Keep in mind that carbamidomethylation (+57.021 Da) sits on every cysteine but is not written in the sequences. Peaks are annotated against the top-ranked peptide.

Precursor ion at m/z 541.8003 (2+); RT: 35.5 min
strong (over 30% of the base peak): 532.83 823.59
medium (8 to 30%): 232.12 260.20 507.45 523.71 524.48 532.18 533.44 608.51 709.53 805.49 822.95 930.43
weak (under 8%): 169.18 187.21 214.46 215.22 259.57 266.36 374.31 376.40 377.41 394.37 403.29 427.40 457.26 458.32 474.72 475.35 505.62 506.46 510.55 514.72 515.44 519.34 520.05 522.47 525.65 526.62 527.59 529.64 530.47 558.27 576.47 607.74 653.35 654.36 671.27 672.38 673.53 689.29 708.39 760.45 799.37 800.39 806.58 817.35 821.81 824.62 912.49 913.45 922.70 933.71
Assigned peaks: 823.59 y7, 532.83 p-H2O++, 232.12 a2, 260.20 b2, 709.53 y6, 608.51 y5, 507.45 y4, 805.49 y7-H2O, 930.43 b8, 374.31 b3, 913.45 b8-NH3, 394.37 y3, 266.36 y2, 817.35 b7, 912.49 b8-H2O, 558.27 b5-H2O, 475.35 b4, 799.37 b7-H2O, 458.32 b4-NH3, 376.40 y3-H2O, 689.29 b6, 576.47 b5, 824.62 y7 iso1
Candidates:
* CVNTTLQIK(+6) (confidence 0.99)
Molecular formula: C39[13C]6H81N13O15S; Intensity explained: 65%; Bonds covered: 7 of 8; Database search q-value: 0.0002; Organism: Mus musculus; Precursor neutral mass: 1081.586 Da; Residues whose order the peaks leave open: C1-V2

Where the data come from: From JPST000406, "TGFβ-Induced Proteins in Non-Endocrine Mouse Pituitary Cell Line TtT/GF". Sampled organism(s): Mus musculus. Recorded for this sample: strain: TtT/GF; material: cultured cells; silac mix: vehicle (light) and TGFβ (heavy); fraction: fraction 19. The sample was digested using trypsin. For these measurements the instrument was LTQ Orbitrap. Fragments were measured at unit resolution, so match them within 0.5 m/z.